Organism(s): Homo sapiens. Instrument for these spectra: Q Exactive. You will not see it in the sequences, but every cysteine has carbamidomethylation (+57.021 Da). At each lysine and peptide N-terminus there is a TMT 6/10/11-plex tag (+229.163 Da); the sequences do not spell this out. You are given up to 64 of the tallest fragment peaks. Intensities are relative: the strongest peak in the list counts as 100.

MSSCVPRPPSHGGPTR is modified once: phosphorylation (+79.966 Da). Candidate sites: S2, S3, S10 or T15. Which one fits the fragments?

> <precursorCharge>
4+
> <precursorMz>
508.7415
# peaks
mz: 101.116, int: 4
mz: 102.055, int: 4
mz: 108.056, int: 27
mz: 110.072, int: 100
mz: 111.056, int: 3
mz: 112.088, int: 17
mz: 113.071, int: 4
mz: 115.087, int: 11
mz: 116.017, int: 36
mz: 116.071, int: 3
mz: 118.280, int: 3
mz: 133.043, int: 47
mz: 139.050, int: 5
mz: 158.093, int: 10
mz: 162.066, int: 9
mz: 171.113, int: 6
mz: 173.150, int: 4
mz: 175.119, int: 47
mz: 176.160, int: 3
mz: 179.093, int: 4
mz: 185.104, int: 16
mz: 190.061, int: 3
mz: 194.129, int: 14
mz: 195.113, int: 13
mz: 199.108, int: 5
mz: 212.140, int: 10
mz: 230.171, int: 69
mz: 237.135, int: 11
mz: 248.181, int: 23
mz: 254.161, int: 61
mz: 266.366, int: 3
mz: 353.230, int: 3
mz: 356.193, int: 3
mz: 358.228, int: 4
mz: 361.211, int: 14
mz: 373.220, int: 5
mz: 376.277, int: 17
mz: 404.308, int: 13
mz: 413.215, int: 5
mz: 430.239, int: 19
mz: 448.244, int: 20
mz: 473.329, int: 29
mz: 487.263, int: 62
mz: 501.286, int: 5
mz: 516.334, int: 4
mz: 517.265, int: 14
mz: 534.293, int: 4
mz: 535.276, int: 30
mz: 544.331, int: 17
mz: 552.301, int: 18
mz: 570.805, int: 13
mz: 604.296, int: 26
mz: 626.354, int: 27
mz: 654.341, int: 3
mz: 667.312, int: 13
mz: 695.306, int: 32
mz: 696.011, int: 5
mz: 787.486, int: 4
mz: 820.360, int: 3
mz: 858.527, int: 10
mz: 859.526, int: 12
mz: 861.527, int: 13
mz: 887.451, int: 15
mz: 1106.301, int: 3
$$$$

Modification site S10, peptide MSSCVPRPPS(+79.97)HGGPTR. The fragment evidence, y3 at 373.220 and y5 at 487.263, agrees with S10 but not with T15. Ion(s) b3 at 535.276 and b4 at 695.306: match for S10, no match for S3. b2 at 448.244, b3 at 535.276 and b4 at 695.306 can be matched with the modification on S10, but not with it on S2.

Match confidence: 99%
Fragment assignments:
175.119 → y1 +R
373.220 → y3 +PT
430.239 → y4 +G
487.263 → y5 +G
361.211 → b1 +M
448.244 → b2 +S
535.276 → b3 +S
695.306 → b4 +C
158.093 → y1-NH3
356.193 → y3-NH3
413.215 → y4-NH3
887.451 → y9-H3PO4
570.805 → y11-H3PO4++
517.265 → b3-H2O
667.312 → a4
353.230 → VPR internal
110.072 → immonium H
112.088 → immonium R-NH3
133.043 → immonium C(cam)
230.171 → cleaved tag